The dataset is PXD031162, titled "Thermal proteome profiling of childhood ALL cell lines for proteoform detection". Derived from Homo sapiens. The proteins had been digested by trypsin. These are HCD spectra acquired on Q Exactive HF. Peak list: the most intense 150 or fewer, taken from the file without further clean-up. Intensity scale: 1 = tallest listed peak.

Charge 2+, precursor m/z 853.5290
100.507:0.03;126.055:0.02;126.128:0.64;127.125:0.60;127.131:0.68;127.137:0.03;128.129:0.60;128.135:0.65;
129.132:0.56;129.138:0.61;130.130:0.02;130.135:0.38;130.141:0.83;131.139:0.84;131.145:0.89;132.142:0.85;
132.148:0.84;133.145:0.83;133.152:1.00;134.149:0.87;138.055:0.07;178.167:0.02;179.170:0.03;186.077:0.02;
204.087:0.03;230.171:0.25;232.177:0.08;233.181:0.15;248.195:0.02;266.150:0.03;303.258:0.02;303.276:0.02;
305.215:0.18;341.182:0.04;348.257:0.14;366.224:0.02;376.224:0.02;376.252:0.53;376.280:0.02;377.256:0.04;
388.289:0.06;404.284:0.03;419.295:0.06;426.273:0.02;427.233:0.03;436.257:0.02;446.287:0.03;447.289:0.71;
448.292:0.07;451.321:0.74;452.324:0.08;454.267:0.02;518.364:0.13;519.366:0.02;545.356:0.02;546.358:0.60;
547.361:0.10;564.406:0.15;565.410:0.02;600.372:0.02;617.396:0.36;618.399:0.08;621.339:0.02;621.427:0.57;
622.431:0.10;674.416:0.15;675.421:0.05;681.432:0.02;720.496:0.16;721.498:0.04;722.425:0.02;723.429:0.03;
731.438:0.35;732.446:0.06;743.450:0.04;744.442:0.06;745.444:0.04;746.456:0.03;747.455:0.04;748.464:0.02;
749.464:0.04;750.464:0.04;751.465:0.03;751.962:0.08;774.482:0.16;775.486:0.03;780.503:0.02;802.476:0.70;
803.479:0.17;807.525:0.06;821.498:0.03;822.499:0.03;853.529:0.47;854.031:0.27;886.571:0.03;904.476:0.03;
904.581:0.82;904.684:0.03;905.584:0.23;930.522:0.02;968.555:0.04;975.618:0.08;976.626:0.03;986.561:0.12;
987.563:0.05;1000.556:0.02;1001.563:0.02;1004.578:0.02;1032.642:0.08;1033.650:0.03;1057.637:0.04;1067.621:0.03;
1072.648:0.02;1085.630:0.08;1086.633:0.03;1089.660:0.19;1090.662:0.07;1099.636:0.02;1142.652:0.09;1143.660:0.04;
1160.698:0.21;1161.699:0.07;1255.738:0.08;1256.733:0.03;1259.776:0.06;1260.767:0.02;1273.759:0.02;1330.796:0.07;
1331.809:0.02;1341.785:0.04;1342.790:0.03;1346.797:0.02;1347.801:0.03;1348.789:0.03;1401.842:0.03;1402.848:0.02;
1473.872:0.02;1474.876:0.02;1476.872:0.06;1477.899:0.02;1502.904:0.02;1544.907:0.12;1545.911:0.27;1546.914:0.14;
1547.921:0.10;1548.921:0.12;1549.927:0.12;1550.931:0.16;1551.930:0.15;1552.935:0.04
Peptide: (+304.21)-AAVAGGAPSVGIK(+304.21)
Estimated probability: 0.99
Mods: a TMTpro tag on the N-terminus and a TMTpro tag on K13
Monoisotopic mass: 1705.0384 Da
Matched intensity: 86%
Bonds covered: 12 of 12
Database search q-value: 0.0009
From protein: Proteasome subunit alpha type-2 (PSMA2, P25787)
Residues: 27-39
Measured neutral mass: 1705.043 Da
Order not fixed by the main ion series: none
Matched peaks: 126.128 [tag reporter], 127.125 [tag reporter], 127.131 [tag reporter], 127.137 [tag reporter], 128.129 [tag reporter], 128.135 [tag reporter], 129.132 [tag reporter], 129.138 [tag reporter], 130.130 [tag reporter], 130.135 [tag reporter], 130.141 [tag reporter], 131.139 [tag reporter], 131.145 [tag reporter], 132.142 [tag reporter], 132.148 [tag reporter], 133.145 [tag reporter], 133.152 [tag reporter], 134.149 [tag reporter], 305.215 [intact tag], 341.182 [internal-PSVG], 348.257 [a1], 376.252 [b1], 377.256 [b1 M+1], 419.295 [a2], 447.289 [b2], 448.292 [b2 M+1], 451.321 [y1], 452.324 [y1 M+1], 454.267 [internal-PSVGI], 518.364 [a3], 519.366 [a3 M+1], 546.358 [b3], 547.361 [b3 M+1], 564.406 [y2], 565.410 [y2 M+1], 617.396 [b4], 618.399 [b4 M+1], 621.427 [y3], 622.431 [y3 M+1], 674.416 [b5], 675.421 [b5 M+1], 720.496 [y4], 721.498 [y4 M+1], 731.438 [b6], 732.446 [b6 M+1], 774.482 [a7], 775.486 [a7 M+1], 802.476 [b7], 803.479 [b7 M+1], 807.525 [y5], 853.529 [parent++], 854.031 [parent++ M+1], 886.571 [y6-H2O], 904.581 [y6], 905.584 [y6 M+1], 968.555 [b9-H2O], 975.618 [y7], 976.626 [y7 M+1], 986.561 [b9], 987.563 [b9 M+1], 1032.642 [y8], 1033.650 [y8 M+1], 1057.637 [a10], 1067.621 [b10-H2O], 1085.630 [b10], 1086.633 [b10 M+1], 1089.660 [y9], 1090.662 [y9 M+1], 1142.652 [b11], 1143.660 [b11 M+1], 1160.698 [y10], 1161.699 [y10 M+1], 1255.738 [b12], 1256.733 [b12 M+1], 1259.776 [y11], 1330.796 [y12], 1331.809 [y12 M+1]